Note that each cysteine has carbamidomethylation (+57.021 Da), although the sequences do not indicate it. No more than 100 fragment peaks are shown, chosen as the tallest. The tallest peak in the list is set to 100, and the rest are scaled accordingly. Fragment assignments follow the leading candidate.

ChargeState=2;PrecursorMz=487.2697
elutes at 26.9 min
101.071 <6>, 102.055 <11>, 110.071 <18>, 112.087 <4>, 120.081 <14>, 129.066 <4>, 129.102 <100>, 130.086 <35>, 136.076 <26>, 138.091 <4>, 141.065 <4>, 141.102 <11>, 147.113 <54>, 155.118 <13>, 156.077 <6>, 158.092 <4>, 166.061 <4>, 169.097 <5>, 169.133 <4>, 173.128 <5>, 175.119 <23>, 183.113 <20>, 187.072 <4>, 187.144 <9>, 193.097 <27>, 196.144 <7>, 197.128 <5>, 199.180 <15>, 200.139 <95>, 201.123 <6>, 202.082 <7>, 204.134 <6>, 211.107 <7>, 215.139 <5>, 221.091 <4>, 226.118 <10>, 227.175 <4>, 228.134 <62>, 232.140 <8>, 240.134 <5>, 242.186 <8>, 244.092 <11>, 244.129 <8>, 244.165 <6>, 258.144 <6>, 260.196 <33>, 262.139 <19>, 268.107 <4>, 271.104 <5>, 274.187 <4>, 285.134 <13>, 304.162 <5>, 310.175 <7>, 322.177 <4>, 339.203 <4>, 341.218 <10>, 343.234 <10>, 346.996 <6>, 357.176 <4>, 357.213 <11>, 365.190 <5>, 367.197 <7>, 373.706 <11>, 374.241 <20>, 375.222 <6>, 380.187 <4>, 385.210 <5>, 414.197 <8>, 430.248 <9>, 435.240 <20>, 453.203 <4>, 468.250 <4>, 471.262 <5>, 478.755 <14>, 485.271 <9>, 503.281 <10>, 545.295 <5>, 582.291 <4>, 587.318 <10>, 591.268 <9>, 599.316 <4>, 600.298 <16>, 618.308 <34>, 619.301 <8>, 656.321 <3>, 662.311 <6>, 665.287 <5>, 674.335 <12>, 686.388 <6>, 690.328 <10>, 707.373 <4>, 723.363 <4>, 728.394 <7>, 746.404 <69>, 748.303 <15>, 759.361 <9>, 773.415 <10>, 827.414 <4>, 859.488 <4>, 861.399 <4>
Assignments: 129.102 -> y(1)-H2O, 200.139 -> a(2), 746.404 -> y(6), 228.134 -> b(2), 147.113 -> y(1), 130.086 -> y(1)-NH3, 618.308 -> y(5), 262.139 -> y(2), 600.298 -> y(5)-H2O, 478.755 -> parent-NH3++, 373.706 -> y(6)++, 244.092 -> internal DQ, 357.213 -> y(3)-H2O, 503.281 -> y(4), 485.271 -> y(4)-H2O, 430.248 -> y(7)++, 244.129 -> y(2)-H2O, 242.186 -> internal IK, 728.394 -> y(6)-H2O, 211.107 -> b(2)-NH3, 375.222 -> y(3), 101.071 -> imm Q, 365.190 -> y(6)-NH3++, 357.176 -> internal DQL, 339.203 -> b(3)-NH3, 859.488 -> y(7), 599.316 -> b(5), 582.291 -> b(5)-NH3
Assignment: NIKDQLDK
How sure: near certain, 99%
Modified residues: none
Error: +0.9 ppm
Protein match: Utrophin (UTRN, P46939)
Protein's organism: Homo sapiens
Order not fixed by the main ion series: none

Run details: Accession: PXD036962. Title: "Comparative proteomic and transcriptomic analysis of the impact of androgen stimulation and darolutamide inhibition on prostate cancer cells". Sample organism: Homo sapiens. Sample details: strain: VCaP; material: prostate cancer cell line. The protease here was trypsin. The measurements used Q Exactive Plus as the mass spectrometer and HCD for fragmentation.